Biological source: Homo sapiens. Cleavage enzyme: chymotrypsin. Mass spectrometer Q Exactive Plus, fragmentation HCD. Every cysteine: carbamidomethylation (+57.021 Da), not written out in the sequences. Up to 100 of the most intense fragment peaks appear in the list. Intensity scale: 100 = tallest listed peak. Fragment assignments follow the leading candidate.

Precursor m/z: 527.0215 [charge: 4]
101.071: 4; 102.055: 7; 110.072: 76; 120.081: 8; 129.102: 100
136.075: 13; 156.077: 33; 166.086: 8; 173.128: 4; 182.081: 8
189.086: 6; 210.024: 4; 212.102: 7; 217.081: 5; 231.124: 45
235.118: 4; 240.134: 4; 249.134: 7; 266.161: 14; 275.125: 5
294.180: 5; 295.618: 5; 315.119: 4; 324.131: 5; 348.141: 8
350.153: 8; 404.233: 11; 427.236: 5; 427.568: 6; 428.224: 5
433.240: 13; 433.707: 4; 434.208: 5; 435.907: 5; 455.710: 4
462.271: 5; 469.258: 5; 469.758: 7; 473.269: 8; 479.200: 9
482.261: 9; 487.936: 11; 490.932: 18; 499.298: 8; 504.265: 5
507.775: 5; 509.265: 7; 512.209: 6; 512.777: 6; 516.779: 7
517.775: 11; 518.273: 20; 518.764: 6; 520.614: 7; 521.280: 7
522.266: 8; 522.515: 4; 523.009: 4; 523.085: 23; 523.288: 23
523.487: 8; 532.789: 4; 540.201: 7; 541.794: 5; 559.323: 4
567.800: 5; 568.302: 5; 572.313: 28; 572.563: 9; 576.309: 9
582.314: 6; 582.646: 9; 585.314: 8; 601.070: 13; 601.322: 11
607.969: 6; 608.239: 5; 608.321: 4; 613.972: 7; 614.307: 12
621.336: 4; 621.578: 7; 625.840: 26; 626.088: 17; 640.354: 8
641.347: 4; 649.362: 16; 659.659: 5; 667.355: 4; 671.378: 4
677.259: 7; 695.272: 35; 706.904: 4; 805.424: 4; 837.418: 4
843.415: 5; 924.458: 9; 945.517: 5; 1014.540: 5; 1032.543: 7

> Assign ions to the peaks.
  156.08 y1 +H
  350.15 y3 +GH
  479.20 y4 +E
  608.24 y5 +E
  695.27 y6 +S
  348.14 y6 2+
  613.97 y16 3+
  659.66 y17 3+ +H
  266.16 b2 +KH
  404.23 b10 3+
  649.36 b11 2+ +S
  433.24 b11 3+
  275.13 y2-H2O
  295.62 y5-H2O 2+
  677.26 y6-H2O
  249.13 b2-NH3
  640.35 b11-H2O 2+
  805.42 b14-NH3 2+
  522.52 prec-H2O 4+
  324.13 int EGH
  102.06 imm(E)
  110.07 imm(H)
  614.31 y16 3+ isotope

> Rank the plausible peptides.
KHPNIVRLHDSISEEGHH
Match probability: 99%

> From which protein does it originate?
Calcium/calmodulin-dependent protein kinase type II subunit alpha (CAMK2A, Q9UQM7), residues 68 to 85.

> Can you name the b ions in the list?
b2, b10 and b11.